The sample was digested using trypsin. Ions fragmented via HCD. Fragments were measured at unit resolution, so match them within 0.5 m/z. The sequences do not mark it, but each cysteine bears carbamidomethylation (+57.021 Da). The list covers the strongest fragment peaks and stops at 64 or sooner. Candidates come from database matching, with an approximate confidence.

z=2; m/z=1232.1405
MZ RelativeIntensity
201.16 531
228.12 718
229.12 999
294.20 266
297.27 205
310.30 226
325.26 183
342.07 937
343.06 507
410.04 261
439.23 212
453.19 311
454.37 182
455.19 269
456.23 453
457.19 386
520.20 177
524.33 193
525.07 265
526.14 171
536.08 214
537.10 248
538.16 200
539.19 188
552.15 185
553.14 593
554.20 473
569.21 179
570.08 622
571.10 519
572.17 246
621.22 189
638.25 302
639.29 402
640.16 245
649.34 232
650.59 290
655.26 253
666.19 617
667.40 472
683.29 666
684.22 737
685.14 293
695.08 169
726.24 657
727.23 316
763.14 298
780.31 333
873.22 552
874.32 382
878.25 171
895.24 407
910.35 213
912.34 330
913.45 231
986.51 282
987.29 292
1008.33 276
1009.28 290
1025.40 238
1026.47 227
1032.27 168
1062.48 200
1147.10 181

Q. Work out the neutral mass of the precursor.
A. M = (m/z − 1.00728) × 2 = 2462.266 Da.

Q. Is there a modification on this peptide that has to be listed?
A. No.

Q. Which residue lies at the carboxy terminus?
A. K, lysine.

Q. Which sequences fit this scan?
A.
1) DILNNINDILPLEIFSTEDFK 0.99

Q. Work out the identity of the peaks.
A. a2 at 201.16, b2 at 229.12, y2 at 294.20, b3 at 342.07, b4-NH3 at 439.23, b4 at 456.23, y4-H2O at 520.20, b5-H2O at 552.15, b5-NH3 at 553.14, b5 at 570.08, y5-H2O at 621.22, y5 at 639.29, a6 at 655.26, b6-NH3 at 666.19, b6 at 683.29, y6 at 726.24, y6 isotope at 727.23, b7-NH3 at 780.31, y7 at 873.22, y7 isotope at 874.32, b8-NH3 at 895.24, b8 at 912.34, b8 isotope at 913.45, y8 at 986.51, b9-NH3 at 1008.33, b9 at 1025.40

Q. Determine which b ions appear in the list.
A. b2, b3, b4, b5, b6, b8 and b9.

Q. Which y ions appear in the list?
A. y2, y5, y6, y7 and y8.

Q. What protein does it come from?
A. Toxin YobL (yobL, O34330), residues 124 to 144.

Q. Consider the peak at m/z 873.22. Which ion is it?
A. At m/z 873.22: y7, corresponding to the last 7 residues (FSTEDFK), charge 1+.